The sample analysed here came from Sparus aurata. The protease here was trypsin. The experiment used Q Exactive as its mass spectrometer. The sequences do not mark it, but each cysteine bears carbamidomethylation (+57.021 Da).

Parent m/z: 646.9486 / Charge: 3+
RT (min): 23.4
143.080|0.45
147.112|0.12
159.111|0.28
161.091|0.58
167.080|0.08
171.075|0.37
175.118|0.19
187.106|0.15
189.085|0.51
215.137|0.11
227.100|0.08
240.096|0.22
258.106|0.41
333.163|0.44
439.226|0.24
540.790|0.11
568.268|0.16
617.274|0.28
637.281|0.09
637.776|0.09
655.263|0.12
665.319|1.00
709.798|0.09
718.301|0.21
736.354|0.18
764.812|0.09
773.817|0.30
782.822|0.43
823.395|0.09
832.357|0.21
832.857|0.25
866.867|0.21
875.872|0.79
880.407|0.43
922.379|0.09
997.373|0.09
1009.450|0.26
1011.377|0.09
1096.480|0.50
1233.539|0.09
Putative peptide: STSVESDHSEGSAPEYTR
Confidence: near certain
Not ruled out: none in contention
Modified residues: none
Calculated mass: 1937.8239 Da
Precursor mass error: +0.0 ppm
Backbone bonds with an ion: 14 of 17
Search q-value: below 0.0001
Source protein: Supervillin d (svild, A0A671UP99)
Residues: 265-282
Organism: Sparus aurata
Observed mass: 1937.824 Da
Residues the ladder does not order: S1-T2, S6-D7, Y16-T17
Peaks accounted for:
mz,ion
665.319,y5+
875.872,y16++
161.091,a2+
189.085,b2+
1096.480,y10+
333.163,y5++
782.822,y14++
880.407,y8+
258.106,b3-H2O+
171.075,b2-H2O+
773.817,y14-H2O++
159.111,int SV-CO
617.274,y11++
1009.450,y9+
832.857,y15++ isotope
439.226,y3+
866.867,y16-H2O++
832.357,y15++
718.301,y13++
175.118,y1+
736.354,y6+
568.268,y4+
187.106,int SV
823.395,y7+
1233.539,y11+
227.100,int PE